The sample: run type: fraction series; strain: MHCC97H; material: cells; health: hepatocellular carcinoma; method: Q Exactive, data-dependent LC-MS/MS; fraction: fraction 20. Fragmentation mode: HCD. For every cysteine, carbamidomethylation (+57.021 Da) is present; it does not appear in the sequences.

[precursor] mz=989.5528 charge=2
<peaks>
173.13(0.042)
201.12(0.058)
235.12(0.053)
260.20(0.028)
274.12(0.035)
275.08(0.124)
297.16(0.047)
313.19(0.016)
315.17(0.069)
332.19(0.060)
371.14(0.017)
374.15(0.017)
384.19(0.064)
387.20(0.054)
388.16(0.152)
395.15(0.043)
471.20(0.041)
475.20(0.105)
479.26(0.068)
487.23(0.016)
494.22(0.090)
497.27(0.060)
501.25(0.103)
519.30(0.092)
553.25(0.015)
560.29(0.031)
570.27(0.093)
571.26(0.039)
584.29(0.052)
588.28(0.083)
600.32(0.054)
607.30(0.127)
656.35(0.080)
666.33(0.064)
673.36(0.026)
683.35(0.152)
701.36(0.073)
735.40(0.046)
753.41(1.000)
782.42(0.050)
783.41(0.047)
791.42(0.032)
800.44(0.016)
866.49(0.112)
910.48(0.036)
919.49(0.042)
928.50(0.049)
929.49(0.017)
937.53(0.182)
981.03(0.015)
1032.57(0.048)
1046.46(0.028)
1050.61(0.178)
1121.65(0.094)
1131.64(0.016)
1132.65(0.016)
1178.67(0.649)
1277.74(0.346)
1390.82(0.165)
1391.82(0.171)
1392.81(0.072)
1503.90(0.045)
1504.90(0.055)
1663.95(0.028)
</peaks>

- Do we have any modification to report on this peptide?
  No, nothing to report.

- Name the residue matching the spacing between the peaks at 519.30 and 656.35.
  They sit 137.05 apart, and that matches histidine (H) (residue mass 137.06).

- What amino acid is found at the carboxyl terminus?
  Lysine, symbol K.

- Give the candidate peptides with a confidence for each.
  TVNCLLVGAIAIPHCVLK 0.99

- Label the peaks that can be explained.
  a2	173.13
b2	201.12
int PH	235.12
y2	260.20
int CL	274.12
int NC	275.08
b3-H2O	297.16
int GAIA	313.19
b3	315.17
int VNC	374.15
int CLL	387.20
int NCL	388.16
int PHC	395.15
b4	475.20
int VNCL	487.23
int PHCV	494.22
int NCLL	501.25
y4	519.30
a5	560.29
b5-H2O	570.27
b5-NH3	571.26
b5	588.28
int PHCVL	607.30
y5	656.35
b6-H2O	683.35
b6	701.36
y6	753.41
b7-H2O	782.42
b7-NH3	783.41
b7	800.44
y7	866.49
b9-H2O	910.48
b9	928.50
y8	937.53
prec-NH3++	981.03
y9	1050.61
y10	1121.65
y11	1178.67
y12	1277.74
y13	1390.82
y13 13C	1391.82
y14	1503.90
y14 13C	1504.90
y15	1663.95